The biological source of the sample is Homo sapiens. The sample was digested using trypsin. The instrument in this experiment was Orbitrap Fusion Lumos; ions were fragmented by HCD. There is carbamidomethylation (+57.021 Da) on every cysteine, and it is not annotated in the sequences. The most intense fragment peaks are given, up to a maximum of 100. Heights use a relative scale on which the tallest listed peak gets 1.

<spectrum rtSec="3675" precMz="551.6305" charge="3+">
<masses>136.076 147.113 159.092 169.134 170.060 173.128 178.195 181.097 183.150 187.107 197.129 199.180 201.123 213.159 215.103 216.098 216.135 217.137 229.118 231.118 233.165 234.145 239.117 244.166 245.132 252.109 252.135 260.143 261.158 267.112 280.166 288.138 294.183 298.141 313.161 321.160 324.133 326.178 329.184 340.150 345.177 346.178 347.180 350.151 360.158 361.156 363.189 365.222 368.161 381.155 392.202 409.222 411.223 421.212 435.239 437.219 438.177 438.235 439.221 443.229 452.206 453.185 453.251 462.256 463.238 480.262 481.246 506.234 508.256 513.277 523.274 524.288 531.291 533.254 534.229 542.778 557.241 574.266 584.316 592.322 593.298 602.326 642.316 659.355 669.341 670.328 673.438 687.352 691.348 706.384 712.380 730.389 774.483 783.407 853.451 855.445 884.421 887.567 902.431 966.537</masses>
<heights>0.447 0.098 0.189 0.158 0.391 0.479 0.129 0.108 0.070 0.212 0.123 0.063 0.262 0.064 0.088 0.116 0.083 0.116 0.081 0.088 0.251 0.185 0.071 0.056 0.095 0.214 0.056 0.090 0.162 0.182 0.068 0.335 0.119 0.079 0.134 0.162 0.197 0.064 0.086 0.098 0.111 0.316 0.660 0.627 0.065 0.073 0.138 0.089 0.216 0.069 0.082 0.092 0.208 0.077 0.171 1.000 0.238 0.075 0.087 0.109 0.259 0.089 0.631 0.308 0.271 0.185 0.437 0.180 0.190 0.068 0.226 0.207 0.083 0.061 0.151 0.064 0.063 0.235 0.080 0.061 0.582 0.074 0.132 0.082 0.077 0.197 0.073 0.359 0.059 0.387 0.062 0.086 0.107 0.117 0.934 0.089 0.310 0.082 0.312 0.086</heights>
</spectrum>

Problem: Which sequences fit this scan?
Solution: LMNTNLIFIMVESK, 99%

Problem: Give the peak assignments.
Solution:
y7 853.451
y5 593.298
y6 706.384
b6 687.352
y4 462.256
b5 574.266
b6-NH3 670.328
y2 234.145
y3 363.189
b7-NH3 783.407
a2 217.137
y3-H2O 345.177
internal NTNL 443.229
y1 147.113
b2 245.132
internal TNL 329.184
y8 966.537
y2-H2O 216.135
a6 659.355
internal FIM 392.202
b6-H2O 669.341
internal MVE 360.158
b5-NH3 557.241

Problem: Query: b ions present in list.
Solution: b2, b5 and b6.

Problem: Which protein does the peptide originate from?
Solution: Voltage-dependent calcium channel subunit alpha-2/delta-1 (CACNA2D1, P54289), residues 1008 to 1021.

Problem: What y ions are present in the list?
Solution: y1, y2, y3, y4, y5, y6, y7 and y8.